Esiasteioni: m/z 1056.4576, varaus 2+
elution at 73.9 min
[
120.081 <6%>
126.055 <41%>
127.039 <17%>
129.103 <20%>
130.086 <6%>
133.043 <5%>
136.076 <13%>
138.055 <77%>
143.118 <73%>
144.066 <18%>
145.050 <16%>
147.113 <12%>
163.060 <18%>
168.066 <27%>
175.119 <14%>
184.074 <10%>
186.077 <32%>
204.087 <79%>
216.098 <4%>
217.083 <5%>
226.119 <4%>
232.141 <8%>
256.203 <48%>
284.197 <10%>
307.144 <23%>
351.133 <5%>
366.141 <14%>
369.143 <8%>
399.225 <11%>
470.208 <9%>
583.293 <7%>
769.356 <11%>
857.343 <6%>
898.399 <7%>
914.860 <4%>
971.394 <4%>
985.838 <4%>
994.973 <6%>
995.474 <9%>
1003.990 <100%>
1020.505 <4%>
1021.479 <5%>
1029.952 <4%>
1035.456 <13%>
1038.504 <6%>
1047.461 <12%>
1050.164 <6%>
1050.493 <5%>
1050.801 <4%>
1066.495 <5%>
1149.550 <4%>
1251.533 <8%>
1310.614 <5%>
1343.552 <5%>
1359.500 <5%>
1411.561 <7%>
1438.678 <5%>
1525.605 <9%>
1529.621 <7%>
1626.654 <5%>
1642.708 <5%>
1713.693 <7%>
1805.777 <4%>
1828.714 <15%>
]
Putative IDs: {"(+57.02)-LLDSTNC(+57.02)SEHEGELYC(+57.02)K": "fair"}
Ions assigned:
129.103 → y1-H2O
130.086 → y1-NH3
133.043 → immonium C(cam)
136.076 → immonium Y
143.118 → a1
147.113 → y1
256.203 → a2
284.197 → b2
307.144 → y2
399.225 → b3
470.208 → y3
583.293 → y4
769.356 → y6
857.343 → y14^2
898.399 → y7
914.860 → y15^2
971.394 → y16^2
1035.456 → y8
1251.533 → y10
1343.552 → b11
1411.561 → y11
1525.605 → y12
1529.621 → b13
1626.654 → y13
1642.708 → b14
1713.693 → y14
1805.777 → b15
1828.714 → y15

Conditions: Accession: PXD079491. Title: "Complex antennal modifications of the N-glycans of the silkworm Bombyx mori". Sample species: Bombyx mori. Sample details: extract: HILIC glycopeptide enrichment, trypsin in-solution digest. Digestion enzyme: trypsin. Mass spectrometer Q Exactive HF, fragmentation HCD.